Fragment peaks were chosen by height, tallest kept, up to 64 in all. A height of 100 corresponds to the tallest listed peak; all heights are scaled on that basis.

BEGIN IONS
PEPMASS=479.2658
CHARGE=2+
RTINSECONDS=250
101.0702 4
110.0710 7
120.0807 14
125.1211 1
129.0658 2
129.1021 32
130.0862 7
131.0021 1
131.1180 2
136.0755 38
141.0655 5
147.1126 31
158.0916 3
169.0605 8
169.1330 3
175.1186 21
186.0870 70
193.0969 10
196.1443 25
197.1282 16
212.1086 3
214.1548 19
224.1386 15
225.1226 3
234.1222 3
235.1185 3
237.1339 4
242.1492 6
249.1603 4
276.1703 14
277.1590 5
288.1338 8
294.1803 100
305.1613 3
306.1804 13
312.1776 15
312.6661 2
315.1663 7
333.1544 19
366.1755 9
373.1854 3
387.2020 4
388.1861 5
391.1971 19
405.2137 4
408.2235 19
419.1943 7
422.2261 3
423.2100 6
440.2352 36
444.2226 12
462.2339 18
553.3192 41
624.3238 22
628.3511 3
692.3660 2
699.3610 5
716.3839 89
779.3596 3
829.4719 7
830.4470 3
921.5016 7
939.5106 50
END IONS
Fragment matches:
y(1): 175.1186
y(2): 312.1776
y(3): 440.2352
y(4): 553.3192
y(5): 716.3839
y(6): 829.4719
b(2): 242.1492
b(3): 405.2137
y(1)-NH3: 158.0916
y(3)-H2O: 422.2261
y(3)-NH3: 423.2100
y(5)-NH3: 699.3610
b(2)-H2O: 224.1386
b(2)-NH3: 225.1226
b(3)-H2O: 387.2020
b(3)-NH3: 388.1861
a(1): 101.0702
a(2): 214.1548
immonium H: 110.0710
immonium Y: 136.0755
Ranked matches:
1. QLYLQHR, probability 99%
Mods: none | Formula: C43H68N14O11 | Mass error: -2.2 ppm | Intensity explained: 36% | Cleavages seen: 6 of 6 | Order not shown by the fragments: none

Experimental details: Proteins were cut into peptides with trypsin. Instrument for these spectra: Orbitrap Fusion Lumos.